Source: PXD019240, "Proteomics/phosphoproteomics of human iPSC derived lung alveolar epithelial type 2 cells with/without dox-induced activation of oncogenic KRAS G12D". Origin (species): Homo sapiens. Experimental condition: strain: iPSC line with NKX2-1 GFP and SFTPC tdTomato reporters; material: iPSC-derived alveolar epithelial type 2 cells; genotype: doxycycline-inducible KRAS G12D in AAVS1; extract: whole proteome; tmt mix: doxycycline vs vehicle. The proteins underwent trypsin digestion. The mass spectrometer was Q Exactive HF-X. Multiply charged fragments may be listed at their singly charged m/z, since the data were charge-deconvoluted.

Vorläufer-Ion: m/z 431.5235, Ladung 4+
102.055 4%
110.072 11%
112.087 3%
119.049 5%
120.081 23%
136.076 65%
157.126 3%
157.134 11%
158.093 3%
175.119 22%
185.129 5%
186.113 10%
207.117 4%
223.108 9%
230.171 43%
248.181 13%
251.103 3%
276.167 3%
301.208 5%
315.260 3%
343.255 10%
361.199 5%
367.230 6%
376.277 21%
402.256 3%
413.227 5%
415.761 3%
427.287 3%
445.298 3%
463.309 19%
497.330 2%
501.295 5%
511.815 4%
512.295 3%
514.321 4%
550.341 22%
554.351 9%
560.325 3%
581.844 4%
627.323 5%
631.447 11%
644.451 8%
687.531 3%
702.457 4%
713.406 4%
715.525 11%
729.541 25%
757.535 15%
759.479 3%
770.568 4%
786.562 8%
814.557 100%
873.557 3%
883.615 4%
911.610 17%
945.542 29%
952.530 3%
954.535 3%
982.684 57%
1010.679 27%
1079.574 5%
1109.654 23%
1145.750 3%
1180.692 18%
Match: [TMT6plex]-K[TMT6plex]GIGPVYSSK[TMT6plex]
Confidence in the match: confident
Other possibilities: none in contention
Chemical formula: C71[13C]12H138N15[15N]3O20; Monoisotopic mass: 1722.0648 Da; Precursor error: +0.0 ppm; Matched intensity: 58%; Backbone bonds with an ion: 8 of 9; Protein's organism: Homo sapiens
Peak annotations: 136.08 -> imm Y, 223.11 -> int. YS-CO, 230.17 -> intact tag, 251.10 -> int. YS, 376.28 -> y1, 445.30 -> y2-H2O, 463.31 -> y2, 497.33 -> b6-NH3++, 550.34 -> y3, 644.45 -> b2, 713.41 -> y4, 729.54 -> a3, 757.54 -> b3, 786.56 -> a4, 814.56 -> b4, 883.62 -> a5, 911.61 -> b5, 982.68 -> a6, 1010.68 -> b6